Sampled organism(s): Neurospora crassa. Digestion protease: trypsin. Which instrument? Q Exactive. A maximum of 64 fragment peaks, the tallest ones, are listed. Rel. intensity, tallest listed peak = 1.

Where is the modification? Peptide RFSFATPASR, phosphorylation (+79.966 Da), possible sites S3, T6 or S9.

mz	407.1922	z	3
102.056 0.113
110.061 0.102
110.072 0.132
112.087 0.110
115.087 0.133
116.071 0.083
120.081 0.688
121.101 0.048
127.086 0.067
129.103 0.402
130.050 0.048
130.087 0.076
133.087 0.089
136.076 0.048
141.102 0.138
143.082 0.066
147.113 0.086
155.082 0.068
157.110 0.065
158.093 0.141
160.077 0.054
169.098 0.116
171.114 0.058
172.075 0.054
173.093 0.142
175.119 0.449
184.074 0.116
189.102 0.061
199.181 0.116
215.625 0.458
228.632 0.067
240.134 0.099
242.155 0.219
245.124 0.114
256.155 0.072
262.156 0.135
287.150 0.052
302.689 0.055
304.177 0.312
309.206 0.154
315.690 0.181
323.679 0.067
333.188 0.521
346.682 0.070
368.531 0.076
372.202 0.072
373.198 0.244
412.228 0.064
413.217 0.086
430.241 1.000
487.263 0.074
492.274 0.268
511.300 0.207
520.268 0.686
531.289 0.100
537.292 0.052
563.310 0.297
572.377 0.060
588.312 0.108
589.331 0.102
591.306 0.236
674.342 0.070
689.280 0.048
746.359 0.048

Agreement with y5 at 531.289 and b5 at 689.280 is found for S3 but not for T6. The evidence from y4^2+ at 215.625, y3 at 333.188 and y4 at 430.241 fits S3 and not S9. Site assignment: S3 (RFS(+79.97)FATPASR).

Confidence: secure, 99%
Fragment annotation:
112.087,Imm-R-NH3
120.081,Imm-F
141.102,int. PA-CO
155.082,int. AT-H2O
157.110,y1-H2O
158.093,y1-NH3
169.098,int. PA
173.093,int. AT
175.119,y1
215.625,y4^2+
245.124,y2-NH3
287.150,b2-NH3
304.177,b2
333.188,y3
346.682,b6-H3PO4^2+
373.198,b3-H3PO4
412.228,y4-H2O
413.217,y4-NH3
430.241,y4
520.268,b4-H3PO4
531.289,y5
591.306,b5-H3PO4
689.280,b5